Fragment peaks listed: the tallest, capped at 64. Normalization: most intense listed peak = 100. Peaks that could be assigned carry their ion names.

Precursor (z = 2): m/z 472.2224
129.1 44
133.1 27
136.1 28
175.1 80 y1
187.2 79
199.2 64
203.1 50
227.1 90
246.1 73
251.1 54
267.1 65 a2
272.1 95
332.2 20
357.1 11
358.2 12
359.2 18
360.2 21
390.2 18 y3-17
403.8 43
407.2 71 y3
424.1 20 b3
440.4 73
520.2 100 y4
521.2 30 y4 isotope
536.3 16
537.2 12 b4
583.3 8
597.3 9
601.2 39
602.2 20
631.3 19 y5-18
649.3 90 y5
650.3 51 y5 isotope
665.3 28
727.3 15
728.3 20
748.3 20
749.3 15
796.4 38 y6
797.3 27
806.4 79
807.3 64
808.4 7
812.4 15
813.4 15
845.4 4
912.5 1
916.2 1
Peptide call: M[+15.9949]FEIMTR, probability 99%
Modified residues: oxidation on M1 | Formula: C40H66N10O12S2 | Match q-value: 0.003 | Precursor neutral mass: 942.430 Da

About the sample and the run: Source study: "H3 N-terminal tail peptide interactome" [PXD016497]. The biological material was derived from Xenopus laevis. Sample details: material: egg extract; extract: biotinylated H3.3 N-terminal tail peptide pull-down, streptavidin beads. Enzyme used for proteolysis: trypsin. Acquisition: HCD on Orbitrap Fusion. Fragments were measured at unit resolution, so match them within 0.5 m/z.